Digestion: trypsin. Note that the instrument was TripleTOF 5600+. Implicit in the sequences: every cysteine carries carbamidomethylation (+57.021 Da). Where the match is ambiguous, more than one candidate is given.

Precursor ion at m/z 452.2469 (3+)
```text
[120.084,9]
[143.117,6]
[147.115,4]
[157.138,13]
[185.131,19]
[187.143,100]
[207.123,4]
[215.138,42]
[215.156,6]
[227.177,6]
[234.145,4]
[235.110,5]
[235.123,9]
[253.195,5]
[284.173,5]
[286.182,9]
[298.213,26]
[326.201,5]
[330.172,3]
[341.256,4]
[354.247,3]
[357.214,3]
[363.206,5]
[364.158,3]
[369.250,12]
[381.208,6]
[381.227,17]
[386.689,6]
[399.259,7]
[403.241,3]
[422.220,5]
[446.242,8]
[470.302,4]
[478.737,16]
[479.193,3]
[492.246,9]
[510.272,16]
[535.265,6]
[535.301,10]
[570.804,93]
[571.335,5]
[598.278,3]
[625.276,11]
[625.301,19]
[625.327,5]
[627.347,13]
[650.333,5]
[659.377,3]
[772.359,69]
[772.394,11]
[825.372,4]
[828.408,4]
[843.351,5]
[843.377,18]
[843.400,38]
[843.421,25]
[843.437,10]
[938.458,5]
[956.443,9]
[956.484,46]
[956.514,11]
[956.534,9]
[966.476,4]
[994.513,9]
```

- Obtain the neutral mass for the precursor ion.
  The value is 1353.719 Da, the product of (m/z − 1.00728) and 3.

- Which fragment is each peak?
  * 187.143 = a2
* 570.804 = y10^2+
* 772.359 = y6
* 956.484 = y8
* 215.138 = b2
* 843.400 = y7
* 298.213 = int(LAL)
* 185.131 = int(LA)
* 625.301 = y5
* 381.227 = y3
* 478.737 = y8^2+
* 510.272 = y4
* 627.347 = y11^2+
* 369.250 = int(ALLA)
* 956.514 = b9-18
* 446.242 = p-18^3+
* 399.259 = b4
* 227.177 = int(LL)
* 386.689 = y6^2+
* 284.173 = y2
* 938.458 = y8-18
* 147.115 = y1

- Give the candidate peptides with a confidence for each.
  TLALLAFDEPHK, probability 99%

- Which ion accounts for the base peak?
  m/z 187.143: a2, the first 2 residues (TL), charge 1+, minus CO.

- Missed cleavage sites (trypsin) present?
  There are none.

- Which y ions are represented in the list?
  y1, y2, y3, y4, y5, y6, y7, y8, y10 and y11.

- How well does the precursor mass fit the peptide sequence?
  We calculate m/z 452.2504, so the error is -7.7 ppm.